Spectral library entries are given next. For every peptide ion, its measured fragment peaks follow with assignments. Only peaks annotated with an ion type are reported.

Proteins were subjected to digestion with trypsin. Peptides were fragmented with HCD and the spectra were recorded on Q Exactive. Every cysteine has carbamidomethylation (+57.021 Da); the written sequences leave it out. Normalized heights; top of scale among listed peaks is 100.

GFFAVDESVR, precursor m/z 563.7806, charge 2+
84.045 7 imm E-H2O
88.040 24 imm D
102.055 6 imm E
120.081 100 imm F
175.119 8 y1
177.102 11 a2
205.097 9 b2
352.166 5 b3
605.288 7 y5
704.357 10 y6
775.394 9 y7
Chance of being right: 99%

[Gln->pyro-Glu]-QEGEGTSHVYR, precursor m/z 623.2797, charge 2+
101.071 37 imm Q
102.055 42 imm E
110.072 31 imm H
112.087 15 imm R-NH3
136.076 50 imm Y
175.119 100 y1
241.082 22 b2
244.093 36 int GEG
331.174 17 y5²⁺
338.182 62 y2
410.210 45 y7²⁺
437.250 26 y3
503.242 15 y9²⁺
574.313 28 y4
614.271 52 precursor-H2O²⁺
661.342 51 y5
762.386 17 y6
819.411 46 y7
Chance of being right: 99%